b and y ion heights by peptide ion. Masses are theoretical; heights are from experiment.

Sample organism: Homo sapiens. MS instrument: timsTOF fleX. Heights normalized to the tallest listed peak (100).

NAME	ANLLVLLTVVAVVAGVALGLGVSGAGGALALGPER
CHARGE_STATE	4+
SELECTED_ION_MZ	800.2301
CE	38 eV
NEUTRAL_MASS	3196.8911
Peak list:
286.164,33 = y(5)²⁺
299.171,18 = b(3)
321.682,36 = y(6)²⁺
401.214,4 = y(3)
412.255,59 = b(4)
458.236,68 = y(4)
511.324,60 = b(5)
571.320,28 = y(5)
578.309,31 = y(13)²⁺
624.408,41 = b(6)
627.844,25 = y(14)²⁺
642.357,50 = y(6)
656.354,27 = y(15)²⁺
712.896,23 = y(16)²⁺
737.492,100 = b(7)
741.407,33 = y(17)²⁺
755.441,27 = y(7)
797.949,23 = y(18)²⁺
826.478,10 = y(8)
833.468,24 = y(19)²⁺
838.540,12 = b(8)
883.002,15 = y(20)²⁺
883.500,42 = y(9)
911.513,28 = y(21)²⁺
937.608,13 = b(9)
940.521,32 = y(10)
947.031,29 = y(22)²⁺
996.565,24 = y(23)²⁺
1011.558,25 = y(11)
1036.677,19 = b(10)
1068.580,4 = y(12)
1107.714,19 = b(11)
1155.612,33 = y(13)
1206.782,23 = b(12)
1254.680,21 = y(14)
1305.850,15 = b(13)
1311.702,25 = y(15)
1424.786,9 = y(16)
END

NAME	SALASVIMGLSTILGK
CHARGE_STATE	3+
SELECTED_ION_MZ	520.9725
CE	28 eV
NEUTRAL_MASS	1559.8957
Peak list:
343.198,84 = b(4)
430.302,62 = y(4)
529.298,100 = b(6)
531.350,76 = y(5)
618.382,86 = y(6)
642.382,80 = b(7)
731.466,43 = y(7)
773.423,40 = b(8)
788.488,39 = y(8)
830.444,83 = b(9)
END

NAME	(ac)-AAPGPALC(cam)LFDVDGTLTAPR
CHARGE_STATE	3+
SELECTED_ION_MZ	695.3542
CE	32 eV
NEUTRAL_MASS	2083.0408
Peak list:
343.209,15 = y(3)
358.208,40 = y(7)²⁺
415.722,56 = y(8)²⁺
444.257,100 = y(4)
465.256,40 = y(9)²⁺
507.256,41 = b(6)
557.341,37 = y(5)
596.304,5 = y(11)²⁺
658.388,25 = y(6)
715.410,24 = y(7)
780.371,21 = b(8)
830.437,37 = y(8)
901.959,43 = y(17)²⁺
929.505,28 = y(9)
950.485,38 = y(18)²⁺
1044.532,37 = y(10)
1191.600,24 = y(11)
END

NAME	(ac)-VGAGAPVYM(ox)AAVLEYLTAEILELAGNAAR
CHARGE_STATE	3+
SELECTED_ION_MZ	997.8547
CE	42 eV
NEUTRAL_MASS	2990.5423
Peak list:
431.236,100 = y(4)
488.258,92 = y(5)
672.379,28 = y(7)
801.421,27 = y(8)
904.423,53 = b(9)
914.505,28 = y(9)
973.533,43 = y(18)²⁺
975.460,64 = b(10)
1046.498,76 = b(11)
1145.566,78 = b(12)
1387.693,11 = b(14)
END

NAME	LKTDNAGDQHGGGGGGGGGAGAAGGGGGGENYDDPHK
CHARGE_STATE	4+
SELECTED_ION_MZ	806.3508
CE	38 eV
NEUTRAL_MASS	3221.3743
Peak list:
381.224,45 = y(3)
444.696,62 = y(7)²⁺
458.261,100 = b(4)
509.217,68 = y(8)²⁺
537.728,44 = y(9)²⁺
569.268,51 = b(11)²⁺
572.304,53 = b(5)
594.749,8 = y(11)²⁺
611.278,29 = y(5)
623.260,77 = y(12)²⁺
643.341,34 = b(6)
651.771,42 = y(13)²⁺
654.800,40 = b(14)²⁺
680.282,59 = y(14)²⁺
715.800,46 = y(15)²⁺
740.332,22 = b(17)²⁺
751.319,55 = y(16)²⁺
768.843,48 = b(18)²⁺
774.342,73 = y(6)
797.354,62 = b(19)²⁺
832.872,94 = b(20)²⁺
843.859,58 = y(19)²⁺
861.383,72 = b(21)²⁺
872.370,70 = y(20)²⁺
888.385,40 = y(7)
896.901,58 = b(22)²⁺
932.420,54 = b(23)²⁺
960.931,58 = b(24)²⁺
989.442,82 = b(25)²⁺
1014.923,64 = y(25)²⁺
1017.427,68 = y(8)
1017.952,56 = b(26)²⁺
1071.945,77 = y(27)²⁺
1074.449,30 = y(9)
1074.974,65 = b(28)²⁺
1131.470,44 = y(10)
1168.006,97 = b(30)²⁺
1188.492,23 = y(11)
1225.027,32 = b(31)²⁺
1245.513,51 = y(12)
1302.535,23 = y(13)
1308.593,15 = b(14)
1359.556,34 = y(14)
1430.593,50 = y(15)
END

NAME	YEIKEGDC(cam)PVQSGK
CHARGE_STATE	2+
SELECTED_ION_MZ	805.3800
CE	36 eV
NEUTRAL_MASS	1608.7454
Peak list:
291.166,76 = y(3)
293.113,44 = b(2)
406.197,34 = b(3)
419.225,31 = y(4)
534.292,44 = b(4)
615.346,22 = y(6)
663.335,41 = b(5)
720.356,50 = b(6)
775.377,100 = y(7)
835.383,40 = b(7)
890.404,7 = y(8)
947.425,60 = y(9)
995.414,20 = b(8)
1076.468,48 = y(10)
1191.535,53 = b(10)
1204.563,36 = y(11)
1317.647,24 = y(12)
1319.594,24 = b(11)
1406.626,6 = b(12)
END

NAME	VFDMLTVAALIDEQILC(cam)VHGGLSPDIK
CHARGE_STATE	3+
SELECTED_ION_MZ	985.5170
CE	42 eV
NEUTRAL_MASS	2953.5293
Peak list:
247.144,19 = b(2)
362.171,25 = b(3)
472.277,9 = y(4)
493.212,48 = b(4)
559.309,24 = y(5)
591.800,25 = y(11)²⁺
606.296,30 = b(5)
648.342,27 = y(12)²⁺
707.343,26 = b(6)
729.414,22 = y(7)
786.436,20 = y(8)
806.412,39 = b(7)
833.435,29 = y(15)²⁺
877.449,21 = b(8)
890.949,36 = y(16)²⁺
923.495,24 = y(9)
947.491,29 = y(17)²⁺
948.486,26 = b(9)
1004.033,33 = y(18)²⁺
1022.563,25 = y(10)
1039.551,49 = y(19)²⁺
1061.570,17 = b(10)
1075.070,52 = y(20)²⁺
1124.604,23 = y(21)²⁺
1175.128,100 = y(22)²⁺
1231.670,8 = y(23)²⁺
1295.678,13 = y(12)
1297.190,21 = y(24)²⁺
1354.703,21 = y(25)²⁺
END

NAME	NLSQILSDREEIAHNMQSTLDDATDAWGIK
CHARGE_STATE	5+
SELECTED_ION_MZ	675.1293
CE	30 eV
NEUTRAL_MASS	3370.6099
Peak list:
252.152,100 = y(4)²⁺
317.218,18 = y(3)
395.708,41 = y(7)²⁺
503.298,38 = y(4)
546.254,31 = y(10)²⁺
574.335,40 = y(5)
653.320,30 = y(12)²⁺
689.362,44 = y(6)
699.865,41 = b(12)²⁺
735.383,46 = b(13)²⁺
760.865,16 = y(14)²⁺
790.409,19 = y(7)
861.446,43 = y(8)
871.452,37 = b(8)
926.455,34 = b(16)²⁺
976.473,34 = y(9)
1084.524,57 = b(19)²⁺
1091.500,15 = y(10)
END

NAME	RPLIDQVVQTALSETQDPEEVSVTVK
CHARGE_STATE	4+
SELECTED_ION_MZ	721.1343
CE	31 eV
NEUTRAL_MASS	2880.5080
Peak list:
347.229,24 = y(3)
411.745,46 = b(7)²⁺
461.279,41 = b(8)²⁺
480.329,17 = b(4)
494.271,100 = y(9)²⁺
525.309,50 = b(9)²⁺
533.329,22 = y(5)
551.785,34 = y(10)²⁺
575.833,39 = b(10)²⁺
595.356,27 = b(5)
611.351,46 = b(11)²⁺
615.814,45 = y(11)²⁺
632.398,52 = y(6)
666.338,35 = y(12)²⁺
667.893,46 = b(12)²⁺
711.409,39 = b(13)²⁺
723.415,55 = b(6)
730.859,44 = y(13)²⁺
761.440,19 = y(7)
774.375,40 = y(14)²⁺
775.930,47 = b(14)²⁺
822.483,33 = b(7)
830.917,26 = y(15)²⁺
866.436,38 = y(16)²⁺
890.483,41 = y(8)
890.484,12 = b(16)²⁺
916.960,49 = y(17)²⁺
921.552,23 = b(8)
947.997,30 = b(17)²⁺
987.536,34 = y(9)
1030.523,22 = y(19)²⁺
1049.610,21 = b(9)
1102.563,26 = y(10)
1150.658,34 = b(10)
1175.100,5 = b(21)²⁺
1201.600,40 = y(22)²⁺
1221.695,24 = b(11)
1421.811,13 = b(13)
END

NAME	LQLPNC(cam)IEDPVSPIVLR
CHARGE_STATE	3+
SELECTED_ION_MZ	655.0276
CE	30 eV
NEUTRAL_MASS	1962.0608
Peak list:
242.150,29 = b(2)
299.208,35 = y(5)²⁺
355.234,32 = b(3)
387.271,33 = y(3)
440.784,42 = y(8)²⁺
498.298,46 = y(9)²⁺
500.355,35 = y(4)
566.330,48 = b(5)
597.408,80 = y(5)
684.440,100 = y(6)
726.360,37 = b(6)
783.509,22 = y(7)
804.924,32 = y(14)²⁺
839.444,25 = b(7)
861.466,38 = y(15)²⁺
880.561,55 = y(8)
968.487,18 = b(8)
995.588,29 = y(9)
1083.514,10 = b(9)
1124.631,10 = y(10)
1237.715,15 = y(11)
END

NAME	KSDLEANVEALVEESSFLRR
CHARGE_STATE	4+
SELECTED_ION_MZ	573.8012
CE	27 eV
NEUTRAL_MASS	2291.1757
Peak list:
379.688,91 = b(7)²⁺
429.222,94 = b(8)²⁺
447.743,58 = y(7)²⁺
493.743,89 = b(9)²⁺
512.265,78 = y(8)²⁺
561.799,100 = y(9)²⁺
573.288,22 = b(5)
585.804,34 = b(11)²⁺
618.341,97 = y(10)²⁺
644.325,69 = b(6)
653.859,57 = y(11)²⁺
718.381,87 = y(12)²⁺
758.368,60 = b(7)
765.437,70 = y(6)
857.436,52 = b(8)
894.479,54 = y(7)
986.479,88 = b(9)
1023.522,55 = y(8)
1057.516,72 = b(10)
1122.590,48 = y(9)
1170.600,39 = b(11)
END

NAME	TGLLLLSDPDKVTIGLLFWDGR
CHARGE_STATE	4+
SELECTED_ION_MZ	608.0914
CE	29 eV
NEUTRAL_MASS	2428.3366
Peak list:
232.140,13 = y(2)
272.160,15 = b(3)
340.661,16 = y(5)²⁺
347.167,19 = y(3)
385.245,12 = b(4)
397.203,19 = y(6)²⁺
498.329,8 = b(5)
533.247,100 = y(4)
577.327,12 = b(11)²⁺
611.413,17 = b(6)
626.861,9 = b(12)²⁺
677.385,16 = b(13)²⁺
680.315,98 = y(5)
698.445,6 = b(7)
702.904,5 = y(12)²⁺
733.927,8 = b(14)²⁺
762.438,13 = b(15)²⁺
793.399,27 = y(6)
808.943,8 = y(14)²⁺
813.472,19 = b(8)
818.980,12 = b(16)²⁺
906.483,4 = y(7)
909.973,8 = y(16)²⁺
910.524,9 = b(9)
963.505,15 = y(8)
966.515,8 = y(17)²⁺
1023.057,7 = y(18)²⁺
1025.551,9 = b(10)
1076.589,5 = y(9)
1153.646,5 = b(11)
1177.636,4 = y(10)
1252.715,4 = b(12)
1353.762,1 = b(13)
END